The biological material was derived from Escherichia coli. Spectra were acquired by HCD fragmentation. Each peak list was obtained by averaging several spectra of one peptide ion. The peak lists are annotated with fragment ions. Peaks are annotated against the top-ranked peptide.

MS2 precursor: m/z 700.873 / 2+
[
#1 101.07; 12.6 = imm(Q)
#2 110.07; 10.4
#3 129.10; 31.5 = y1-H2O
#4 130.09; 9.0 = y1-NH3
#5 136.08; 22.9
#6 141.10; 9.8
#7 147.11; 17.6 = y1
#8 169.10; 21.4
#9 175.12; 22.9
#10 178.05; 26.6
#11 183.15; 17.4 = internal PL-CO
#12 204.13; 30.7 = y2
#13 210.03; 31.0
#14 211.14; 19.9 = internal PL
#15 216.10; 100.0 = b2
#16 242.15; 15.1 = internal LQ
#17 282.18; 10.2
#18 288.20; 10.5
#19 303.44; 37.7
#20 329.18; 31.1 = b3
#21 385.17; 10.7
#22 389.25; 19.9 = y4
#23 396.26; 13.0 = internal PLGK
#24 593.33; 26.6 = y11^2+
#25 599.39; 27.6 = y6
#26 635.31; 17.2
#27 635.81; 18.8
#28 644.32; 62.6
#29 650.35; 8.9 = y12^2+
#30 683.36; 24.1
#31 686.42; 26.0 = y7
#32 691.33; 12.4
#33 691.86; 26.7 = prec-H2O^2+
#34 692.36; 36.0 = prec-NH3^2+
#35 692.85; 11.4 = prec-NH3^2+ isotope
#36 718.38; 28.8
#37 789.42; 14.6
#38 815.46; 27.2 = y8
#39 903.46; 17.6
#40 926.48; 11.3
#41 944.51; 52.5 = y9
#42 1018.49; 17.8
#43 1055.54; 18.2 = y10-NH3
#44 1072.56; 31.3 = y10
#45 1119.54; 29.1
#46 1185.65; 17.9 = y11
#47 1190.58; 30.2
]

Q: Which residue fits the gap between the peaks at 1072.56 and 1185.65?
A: The separation is 113.09, consistent with leucine or isoleucine (L/I) at residue mass 113.08.

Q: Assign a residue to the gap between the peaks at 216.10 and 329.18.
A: Subtraction gives 113.08, which matches the residue mass of leucine or isoleucine (L/I) (113.08).

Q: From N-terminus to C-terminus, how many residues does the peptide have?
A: 13 residues in total.

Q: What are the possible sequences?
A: TNLQEESPLGKGK, 0.99

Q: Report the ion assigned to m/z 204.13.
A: Ion y2 is the peak at m/z 204.13: the last 2 residues (GK), charge 1+.

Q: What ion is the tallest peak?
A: m/z 216.10: b2, the first 2 residues (TN), charge 1+.

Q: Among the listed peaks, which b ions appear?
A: b2 and b3.

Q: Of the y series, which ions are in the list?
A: y1, y2, y4, y6, y7, y8, y9, y10, y11 and y12.